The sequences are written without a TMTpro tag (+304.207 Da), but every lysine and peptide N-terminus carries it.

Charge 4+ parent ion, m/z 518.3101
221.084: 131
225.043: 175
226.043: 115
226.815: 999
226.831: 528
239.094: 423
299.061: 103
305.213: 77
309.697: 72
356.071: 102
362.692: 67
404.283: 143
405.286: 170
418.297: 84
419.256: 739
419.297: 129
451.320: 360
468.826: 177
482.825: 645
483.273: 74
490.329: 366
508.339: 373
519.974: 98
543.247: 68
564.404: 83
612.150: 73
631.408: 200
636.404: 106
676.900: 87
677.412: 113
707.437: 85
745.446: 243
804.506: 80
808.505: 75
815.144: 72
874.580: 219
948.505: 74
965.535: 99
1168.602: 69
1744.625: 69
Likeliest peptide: VLNNYGIALTAQGK (prob. 0.99)
Calculated monoisotopic mass: 2069.2130 Da; Mass error: -0.8 ppm; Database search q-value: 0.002; Source protein: Adventurous gliding motility protein T (aglT, Q6MPL6); Protein's organism: Bdellovibrio bacteriovorus; Neutral mass: 2069.211 Da
What each peak is: 451.320 (y1), 508.339 (y2), 636.404 (y3), 707.437 (y4), 404.283 (b1), 631.408 (b3), 745.446 (b4), 965.535 (b6), 490.329 (y2-18), 948.505 (b6-17), 305.213 (whole tag)

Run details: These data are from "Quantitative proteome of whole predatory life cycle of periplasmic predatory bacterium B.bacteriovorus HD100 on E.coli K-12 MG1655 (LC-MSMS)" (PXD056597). The sample analysed here came from Bdellovibrio bacteriovorus HD100. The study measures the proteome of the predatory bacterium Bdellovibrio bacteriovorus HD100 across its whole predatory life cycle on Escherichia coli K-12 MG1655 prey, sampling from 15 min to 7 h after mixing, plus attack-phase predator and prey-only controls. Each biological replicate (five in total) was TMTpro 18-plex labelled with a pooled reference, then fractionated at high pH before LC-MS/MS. Conditions of this sample: strain: HD100 and K-12 MG1655; material: cell pellet; genotype: wild type; medium: Ca/HEPES buffer. Digestion enzyme: trypsin. Spectra from Orbitrap Fusion Lumos.